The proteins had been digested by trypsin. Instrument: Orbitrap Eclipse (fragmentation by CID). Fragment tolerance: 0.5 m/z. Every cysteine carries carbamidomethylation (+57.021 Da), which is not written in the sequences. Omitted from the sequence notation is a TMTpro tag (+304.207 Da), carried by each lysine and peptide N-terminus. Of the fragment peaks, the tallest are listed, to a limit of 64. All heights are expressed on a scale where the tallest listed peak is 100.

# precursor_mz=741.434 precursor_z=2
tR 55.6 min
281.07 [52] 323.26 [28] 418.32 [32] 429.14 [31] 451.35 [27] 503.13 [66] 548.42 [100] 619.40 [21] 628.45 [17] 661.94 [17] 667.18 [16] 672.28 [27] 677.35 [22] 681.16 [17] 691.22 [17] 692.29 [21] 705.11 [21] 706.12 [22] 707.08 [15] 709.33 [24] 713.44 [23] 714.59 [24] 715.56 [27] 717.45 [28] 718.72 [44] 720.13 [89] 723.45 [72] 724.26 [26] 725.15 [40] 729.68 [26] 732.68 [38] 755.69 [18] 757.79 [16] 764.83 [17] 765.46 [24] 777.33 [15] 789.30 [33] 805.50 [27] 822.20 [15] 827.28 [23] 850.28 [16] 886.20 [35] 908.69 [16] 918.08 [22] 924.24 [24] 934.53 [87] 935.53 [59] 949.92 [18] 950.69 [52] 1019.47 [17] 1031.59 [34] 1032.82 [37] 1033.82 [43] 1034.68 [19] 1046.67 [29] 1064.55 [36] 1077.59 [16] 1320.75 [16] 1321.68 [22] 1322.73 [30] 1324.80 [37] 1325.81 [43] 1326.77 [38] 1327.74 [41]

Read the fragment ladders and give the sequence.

Precursor neutral mass is 1480.853 Da (m/z 741.434, charge state 2+).

y ions, from the C-terminus, starting at water plus a proton (19.018):
y1 451.35: +432.33 = K(+304.21)
y2 548.42: +97.07 = P
y3 677.35: +128.93 = E
y? 1064.55: +387.20 = a gap, not read here
From the last y ion to the intact peptide (MH+): 417.31 = L/I with the terminal +304.21

From a start of one proton (1.007), the b ions read from the N-terminal end:
b1 418.32: +417.31 = L/I with the terminal +304.21
b3 619.40: +201.08 = perhaps N + S (order unknown)
b4 805.50: +186.10 = W
b5 934.53: +129.03 = E
b6 1031.59: +97.06 = P
From the last b ion to the whole peptide (MH+, less water): 432.26 = K(+304.21)

Reading, N- to C-terminus: L[201.08 Da]WEPK (unresolved stretches are given as masses). Any L could be I.

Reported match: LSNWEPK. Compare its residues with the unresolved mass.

201.08 = SN (calculated 201.075)
Calculated mass 1480.854 Da; observed 1480.853 Da.

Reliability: 95%
Identified fragments: {"451.35": "y1+", "548.42": "y2+", "677.35": "y3+", "1064.55": "y6+", "418.32": "b1+", "619.40": "b3+", "805.50": "b4+", "934.53": "b5+", "1031.59": "b6+", "732.68": "precursor-H2O++", "935.53": "b5+ iso1"}